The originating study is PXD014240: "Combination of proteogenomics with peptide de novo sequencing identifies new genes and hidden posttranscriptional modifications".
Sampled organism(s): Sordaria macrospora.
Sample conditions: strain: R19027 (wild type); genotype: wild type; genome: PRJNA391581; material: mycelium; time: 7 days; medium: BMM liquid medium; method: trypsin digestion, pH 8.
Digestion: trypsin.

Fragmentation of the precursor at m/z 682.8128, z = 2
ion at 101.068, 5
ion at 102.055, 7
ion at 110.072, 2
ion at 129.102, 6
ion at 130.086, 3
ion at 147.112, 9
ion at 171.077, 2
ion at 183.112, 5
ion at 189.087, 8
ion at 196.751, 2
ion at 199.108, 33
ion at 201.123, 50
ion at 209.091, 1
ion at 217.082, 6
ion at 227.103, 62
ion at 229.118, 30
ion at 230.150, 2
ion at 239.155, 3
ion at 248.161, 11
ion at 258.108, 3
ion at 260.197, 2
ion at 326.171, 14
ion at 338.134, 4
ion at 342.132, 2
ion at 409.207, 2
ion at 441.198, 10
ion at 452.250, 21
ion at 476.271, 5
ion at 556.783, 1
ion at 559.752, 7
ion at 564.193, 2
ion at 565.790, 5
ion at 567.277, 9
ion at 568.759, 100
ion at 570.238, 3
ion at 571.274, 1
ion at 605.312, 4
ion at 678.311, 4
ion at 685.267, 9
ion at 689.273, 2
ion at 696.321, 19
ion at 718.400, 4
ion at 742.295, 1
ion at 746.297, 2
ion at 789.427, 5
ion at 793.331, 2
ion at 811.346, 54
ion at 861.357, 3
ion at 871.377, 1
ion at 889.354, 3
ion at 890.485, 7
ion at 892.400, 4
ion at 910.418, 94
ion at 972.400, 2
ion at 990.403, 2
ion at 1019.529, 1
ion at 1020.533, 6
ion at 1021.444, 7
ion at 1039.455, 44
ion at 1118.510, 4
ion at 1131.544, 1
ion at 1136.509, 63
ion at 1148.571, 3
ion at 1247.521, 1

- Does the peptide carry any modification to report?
  Nope.

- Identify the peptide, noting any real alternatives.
  VEPEVDEDGFTK (high, 99%)

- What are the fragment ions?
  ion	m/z
y10++	568.76
y8+	910.42
y10+	1136.51
internal EP	227.10
y7+	811.35
a2+	201.12
y9+	1039.46
internal EP-CO	199.11
b2+	229.12
y4+	452.25
y6+	696.32
b3+	326.17
y2+	248.16
internal PEVD	441.20
y5+	567.28
y1+	147.11
internal PEVDED	685.27
y9-H2O+	1021.44
y10-H2O++	559.75
E immonium	102.06
y1-H2O+	129.10
y10-H2O+	1118.51
y6-H2O+	678.31
y8-H2O+	892.40
internal PEVDE	570.24
y1-NH3+	130.09
y2-H2O+	230.15
y7-H2O+	793.33
internal EP-H2O	209.09